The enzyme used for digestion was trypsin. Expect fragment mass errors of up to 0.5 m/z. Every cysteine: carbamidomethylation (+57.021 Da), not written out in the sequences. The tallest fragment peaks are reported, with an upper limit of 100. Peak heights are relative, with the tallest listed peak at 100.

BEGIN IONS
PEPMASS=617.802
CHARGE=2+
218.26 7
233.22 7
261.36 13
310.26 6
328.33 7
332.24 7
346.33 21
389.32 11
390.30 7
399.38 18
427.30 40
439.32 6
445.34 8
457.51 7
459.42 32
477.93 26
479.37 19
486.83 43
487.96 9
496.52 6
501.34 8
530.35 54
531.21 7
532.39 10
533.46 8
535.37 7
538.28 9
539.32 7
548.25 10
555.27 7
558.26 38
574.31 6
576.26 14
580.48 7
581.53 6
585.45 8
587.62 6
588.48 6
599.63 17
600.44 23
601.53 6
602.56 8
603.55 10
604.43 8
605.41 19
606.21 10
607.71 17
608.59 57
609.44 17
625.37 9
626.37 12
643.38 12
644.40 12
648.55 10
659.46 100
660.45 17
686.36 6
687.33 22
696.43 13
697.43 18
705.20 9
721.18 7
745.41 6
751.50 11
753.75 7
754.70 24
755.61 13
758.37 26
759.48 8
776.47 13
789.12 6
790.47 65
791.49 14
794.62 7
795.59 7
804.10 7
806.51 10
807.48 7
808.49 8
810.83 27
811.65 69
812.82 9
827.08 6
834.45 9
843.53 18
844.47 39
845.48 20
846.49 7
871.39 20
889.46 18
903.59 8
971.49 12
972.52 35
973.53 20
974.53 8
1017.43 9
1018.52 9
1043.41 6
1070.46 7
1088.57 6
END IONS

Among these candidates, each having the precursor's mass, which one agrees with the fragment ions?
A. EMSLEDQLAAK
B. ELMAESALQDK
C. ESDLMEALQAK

Answer: C

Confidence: near certain, 99%
Explained peaks: 659.46 [y6]; 790.47 [y7]; 608.59 [prec-H2O++]; 530.35 [y5]; 427.30 [b4-H2O]; 558.26 [b5-H2O]; 459.42 [y4]; 758.37 [b7-H2O]; 687.33 [b6-H2O]; 346.33 [y3]; 871.39 [b8-H2O]; 889.46 [b8]; 660.45 [y6 isotope]; 791.49 [y7 isotope]; 576.26 [b5]; 776.47 [b7]; 1017.43 [b9]; 445.34 [b4]; 903.59 [y8]; 759.48 [b7-H2O isotope]; 531.21 [y5 isotope]; 218.26 [y2]; 332.24 [b3]; 328.33 [y3-H2O]; 1070.46 [b10-H2O]